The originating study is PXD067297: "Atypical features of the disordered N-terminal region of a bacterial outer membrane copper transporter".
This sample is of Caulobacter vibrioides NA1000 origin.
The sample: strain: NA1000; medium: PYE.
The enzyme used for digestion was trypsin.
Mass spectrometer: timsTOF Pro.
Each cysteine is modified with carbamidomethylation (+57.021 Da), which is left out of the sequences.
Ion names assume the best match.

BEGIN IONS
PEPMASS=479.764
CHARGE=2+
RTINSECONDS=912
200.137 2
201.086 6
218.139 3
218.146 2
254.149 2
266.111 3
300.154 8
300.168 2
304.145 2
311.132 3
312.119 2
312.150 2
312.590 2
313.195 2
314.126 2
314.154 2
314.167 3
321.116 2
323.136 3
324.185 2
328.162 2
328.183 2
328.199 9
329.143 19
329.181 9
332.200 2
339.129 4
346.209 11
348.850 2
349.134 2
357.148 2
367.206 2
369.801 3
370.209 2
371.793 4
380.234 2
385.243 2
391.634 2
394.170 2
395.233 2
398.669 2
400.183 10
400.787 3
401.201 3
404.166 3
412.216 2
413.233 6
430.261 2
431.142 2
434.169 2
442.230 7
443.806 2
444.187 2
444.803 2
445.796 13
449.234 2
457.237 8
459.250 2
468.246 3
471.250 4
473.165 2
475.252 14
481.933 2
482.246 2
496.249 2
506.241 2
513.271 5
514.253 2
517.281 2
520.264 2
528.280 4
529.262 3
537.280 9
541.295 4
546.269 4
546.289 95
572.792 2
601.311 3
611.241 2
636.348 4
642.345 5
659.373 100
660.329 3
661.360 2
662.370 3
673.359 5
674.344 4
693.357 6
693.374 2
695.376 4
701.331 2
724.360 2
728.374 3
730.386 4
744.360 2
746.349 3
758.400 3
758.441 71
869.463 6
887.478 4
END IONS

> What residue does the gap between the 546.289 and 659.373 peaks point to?
Taking the difference yields 113.084, in agreement with leucine or isoleucine (L/I), residue mass 113.084.

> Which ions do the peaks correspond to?
y2	218.146
y3	346.209
y4	475.252
y5	546.289
y6	659.373
y7	758.441
y8	887.478
b2	201.086
b3	300.154
b4	413.233
y2-H2O	200.137
y3-H2O	328.199
y3-NH3	329.181
y4-H2O	457.237
y5-H2O	528.280
y5-NH3	529.262
y6-NH3	642.345
y8-H2O	869.463
b4-H2O	395.233
b7-NH3	724.360
a4	385.243
precursor-NH3++	471.250
int. AEQ	329.143
int. AEQA	400.183
int. LAEQ	442.230

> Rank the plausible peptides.
AEVLAEQAK - 0.99

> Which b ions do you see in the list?
b2, b3 and b4.